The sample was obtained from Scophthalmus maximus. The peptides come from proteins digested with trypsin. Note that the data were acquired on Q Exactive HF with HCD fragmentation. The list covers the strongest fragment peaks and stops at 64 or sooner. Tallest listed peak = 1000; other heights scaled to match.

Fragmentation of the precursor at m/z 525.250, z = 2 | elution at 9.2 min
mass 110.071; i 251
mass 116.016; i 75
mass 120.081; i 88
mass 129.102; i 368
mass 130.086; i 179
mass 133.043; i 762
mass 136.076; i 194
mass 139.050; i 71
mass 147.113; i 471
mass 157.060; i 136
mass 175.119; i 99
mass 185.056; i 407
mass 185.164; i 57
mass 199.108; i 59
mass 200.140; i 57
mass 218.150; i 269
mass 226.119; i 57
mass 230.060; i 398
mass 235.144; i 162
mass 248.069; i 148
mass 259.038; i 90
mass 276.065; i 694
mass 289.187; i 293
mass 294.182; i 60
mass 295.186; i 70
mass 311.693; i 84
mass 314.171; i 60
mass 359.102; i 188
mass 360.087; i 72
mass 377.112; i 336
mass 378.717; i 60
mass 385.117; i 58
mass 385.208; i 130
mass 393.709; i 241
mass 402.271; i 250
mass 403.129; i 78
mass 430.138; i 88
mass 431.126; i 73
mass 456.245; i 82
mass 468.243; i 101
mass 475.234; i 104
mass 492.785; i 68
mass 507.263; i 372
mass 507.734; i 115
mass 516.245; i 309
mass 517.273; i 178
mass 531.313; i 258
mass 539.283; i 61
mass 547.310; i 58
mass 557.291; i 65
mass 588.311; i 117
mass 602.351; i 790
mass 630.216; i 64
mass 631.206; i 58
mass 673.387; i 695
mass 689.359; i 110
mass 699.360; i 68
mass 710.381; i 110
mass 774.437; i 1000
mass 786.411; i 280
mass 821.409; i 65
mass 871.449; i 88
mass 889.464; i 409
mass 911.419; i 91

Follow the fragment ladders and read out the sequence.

Precursor m/z = 525.250, charge = 2+, neutral mass = 1048.485 Da.

y ladder (C-terminus first), start = water + proton (19.018):
y1 147.113: +128.095 = K
y2 218.150: +71.037 = A
y3 289.187: +71.037 = A
y4 402.271: +113.084 = L/I
y5 531.313: +129.042 = E
y6 602.351: +71.038 = A
y7 673.387: +71.036 = A
y8 774.437: +101.050 = T
y9 889.464: +115.027 = D
Last y ion to MH+: 160.03 = C(+57.02)

b ladder, starting at 1.007 for a proton, read from the N-terminus:
b2 276.065: +275.058 = a gap that fits C(+57.02) + D (order open)
b3 377.112: +101.047 = T

The match is the peptide C[Carbamidomethyl]DTAAELAAK. Its calculated mass is 1048.486 Da. These steps cannot tell L from I.

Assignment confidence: near certain
Assignments: {"y1-H2O": 129.102, "y1-NH3": 130.086, "a1": 133.043, "y1": 147.113, "y2-H2O": 200.140, "y2": 218.150, "a2": 248.069, "b2": 276.065, "y3": 289.187, "int. AEL": 314.171, "b3-H2O": 359.102, "b3": 377.112, "y8-H2O²⁺": 378.717, "int. AAEL": 385.208, "y4": 402.271, "b4-H2O": 430.138, "precursor-H2O²⁺": 516.245, "y5": 531.313, "y6": 602.351, "b6-H2O": 630.216, "y7": 673.387, "y8": 774.437, "y9-H2O": 871.449, "y9": 889.464}